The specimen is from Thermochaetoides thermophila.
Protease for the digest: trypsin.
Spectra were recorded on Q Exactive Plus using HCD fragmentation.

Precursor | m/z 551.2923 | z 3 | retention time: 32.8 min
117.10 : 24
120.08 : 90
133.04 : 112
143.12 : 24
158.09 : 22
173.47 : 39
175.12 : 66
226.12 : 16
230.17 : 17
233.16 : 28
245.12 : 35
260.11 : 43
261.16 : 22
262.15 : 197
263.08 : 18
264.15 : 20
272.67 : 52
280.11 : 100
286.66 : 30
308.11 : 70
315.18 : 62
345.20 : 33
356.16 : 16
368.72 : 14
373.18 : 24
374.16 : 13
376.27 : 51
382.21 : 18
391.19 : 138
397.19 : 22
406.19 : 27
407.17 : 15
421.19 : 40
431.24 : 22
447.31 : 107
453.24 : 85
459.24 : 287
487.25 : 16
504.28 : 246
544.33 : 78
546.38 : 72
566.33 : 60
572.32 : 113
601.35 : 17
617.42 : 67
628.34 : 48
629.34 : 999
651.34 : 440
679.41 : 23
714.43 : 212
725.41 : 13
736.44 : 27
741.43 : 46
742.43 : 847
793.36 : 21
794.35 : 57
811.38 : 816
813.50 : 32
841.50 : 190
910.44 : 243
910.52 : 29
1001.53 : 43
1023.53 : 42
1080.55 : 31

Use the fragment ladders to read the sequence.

Precursor: m/z 551.2923; charge: 3+; neutral mass: 1650.855 Da.

y ions in order from the C-terminus, measured from water plus a proton (19.018):
y1 175.12: +156.10 = R
y2 262.15: +87.03 = S
y3 391.19: +129.04 = E
y4 504.28: +113.09 = L/I
y5 651.34: +147.06 = F
y6 811.38: +160.04 = C(+57.02)
y7 910.44: +99.06 = V
y8 1023.53: +113.09 = L/I
y9 1080.55: +57.02 = G
Taking the last y ion from MH+ leaves 571.31 = a gap of unknown composition

b ions: N-terminus first, starting mass one proton (1.007):
b1 345.20: +344.19 = D with the terminal +229.16
b2 459.24: +114.04 = N
b3 572.32: +113.08 = L/I
b4 629.34: +57.02 = G
b5 742.43: +113.09 = L/I
b6 841.50: +99.07 = V
b7 1001.53: +160.03 = C(+57.02)

Answer: the peptide is (+229.16)-DNIGLVC(+57.02)FLESR, with calculated mass 1650.860 Da. The masses do not tell L from I, so that choice is not read from the ladders.

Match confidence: 0.99
Fragment annotation:
629.34 → b4
742.43 → b5
811.38 → y6
651.34 → y5
459.24 → b2
504.28 → y4
910.44 → y7
714.43 → a5
262.15 → y2
841.50 → b6
391.19 → y3
572.32 → b3
133.04 → imm. C(cam)
280.11 → int C(+57.02)F-28
120.08 → imm. F
544.33 → a3
308.11 → int C(+57.02)F
175.12 → y1
794.35 → y6-17
1001.53 → b7
260.11 → int VC(+57.02)
1023.53 → y8
421.19 → int C(+57.02)FL
245.12 → y2-17
345.20 → b1
813.50 → a6
1080.55 → y9
233.16 → int FL-28
406.19 → y6(2+)
373.18 → y3-18
158.09 → y1-17
261.16 → int FL
431.24 → a2
397.19 → y6-18(2+)
793.36 → y6-18
230.17 → tag ion
601.35 → a4
487.25 → y4-17
407.17 → int VC(+57.02)F
374.16 → y3-17
725.41 → b5-17